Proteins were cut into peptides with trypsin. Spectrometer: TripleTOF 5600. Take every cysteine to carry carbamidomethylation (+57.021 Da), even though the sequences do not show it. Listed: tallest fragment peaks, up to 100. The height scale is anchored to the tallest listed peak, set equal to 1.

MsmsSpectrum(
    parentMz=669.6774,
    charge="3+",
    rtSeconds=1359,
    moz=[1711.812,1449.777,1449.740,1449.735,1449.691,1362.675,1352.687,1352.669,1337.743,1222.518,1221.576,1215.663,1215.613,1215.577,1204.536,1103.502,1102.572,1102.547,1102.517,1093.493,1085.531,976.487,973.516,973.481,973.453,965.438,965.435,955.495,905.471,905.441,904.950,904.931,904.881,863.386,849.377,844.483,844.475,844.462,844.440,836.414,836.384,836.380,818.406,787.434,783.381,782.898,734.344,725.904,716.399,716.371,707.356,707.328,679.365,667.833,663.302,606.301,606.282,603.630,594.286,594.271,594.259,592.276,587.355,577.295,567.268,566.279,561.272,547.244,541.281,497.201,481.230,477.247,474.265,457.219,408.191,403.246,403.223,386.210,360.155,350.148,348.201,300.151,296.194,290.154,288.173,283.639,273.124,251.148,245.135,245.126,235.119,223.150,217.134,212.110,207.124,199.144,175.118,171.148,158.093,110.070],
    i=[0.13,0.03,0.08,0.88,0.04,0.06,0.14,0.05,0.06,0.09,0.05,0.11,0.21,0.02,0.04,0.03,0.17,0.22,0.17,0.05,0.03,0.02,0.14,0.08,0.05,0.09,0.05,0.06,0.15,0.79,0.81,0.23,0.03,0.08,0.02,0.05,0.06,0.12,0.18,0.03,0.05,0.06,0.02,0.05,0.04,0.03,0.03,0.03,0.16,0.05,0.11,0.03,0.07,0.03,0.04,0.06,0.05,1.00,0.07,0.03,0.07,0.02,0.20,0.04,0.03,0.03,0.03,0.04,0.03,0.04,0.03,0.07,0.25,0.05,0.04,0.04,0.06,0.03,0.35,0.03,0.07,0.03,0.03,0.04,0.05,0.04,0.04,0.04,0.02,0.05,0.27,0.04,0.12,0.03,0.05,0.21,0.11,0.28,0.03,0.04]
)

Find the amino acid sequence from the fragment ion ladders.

Precursor at m/z 669.6774 and 3+, hence neutral mass 2006.010 Da.

Take water plus a proton (19.018) as the start and read the y series from the C-terminus:
y1 175.118: +156.100 = R
y3 403.223: +228.105 = possibly D + L/I, or E + V, or M + P, or N + N (order not shown)
y4 474.265: +71.042 = A
y5 587.355: +113.090 = L/I
y6 716.399: +129.044 = E
y7 787.434: +71.035 = A
y8 844.462: +57.028 = G
y10 1102.547: +258.085 = perhaps E + E
y11 1215.613: +113.066 = L/I
y12 1352.687: +137.074 = H
y13 1449.735: +97.048 = P
y15 1711.812: +262.077 = possibly D + F, or D + M(+15.99), or M + M (order not shown)
MH+ exceeds the last y ion by 295.21, corresponding to a stretch that the mass alone does not identify

b series from the N-terminal end, starting value H+ (1.007):
b2 199.144: +198.137 = perhaps V + V
b3 296.194: +97.050 = P
b(n) 905.471: +609.277 = a stretch that the mass alone does not identify

Partial sequence: [198.137]P[262.077]PHL[258.085]GAELA[228.105]R. Mass does not tell L from I, so L stands for either.

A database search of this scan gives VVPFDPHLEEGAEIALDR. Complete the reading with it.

198.137 Da is VV, whose residues add up to 198.137.
262.077 Da is FD, whose residues add up to 262.095.
258.085 Da is EE, whose residues add up to 258.085.
228.105 Da is LD, whose residues add up to 228.111.
Its calculated mass is 2006.011 Da, and the precursor gives 2006.010.

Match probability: 0.99
Assignments: 175.118: y(1) +R, 403.223: y(3) +LD, 474.265: y(4) +A, 587.355: y(5) +I, 716.399: y(6) +E, 787.434: y(7) +A, 844.462: y(8) +G, 973.481: y(9) +E, 1102.547: y(10) +E, 1215.613: y(11) +L, 1352.687: y(12) +H, 1449.735: y(13) +P, 782.898: y(14)^2 +D, 1711.812: y(15) +F, 904.950: y(16)^2 +P, 603.630: y(16)^3, 199.144: b(2) +VV, 296.194: b(3) +P, 905.471: b(8), 158.093: y(1)-17, 273.124: y(2)-17, 386.210: y(3)-17, 955.495: y(9)-18, 1085.531: y(10)-17, 667.833: y(12)-18^2, 716.371: y(13)-18^2, 171.148: a(2), 207.124: int PH-28, 235.119: int PH, 251.148: int HL, 348.201: int PHL, 350.148: int DPH, 360.155: int PFD, 477.247: int PHLE, 594.271: int PFDPH, 707.356: int PFDPHL, 110.070: H immonium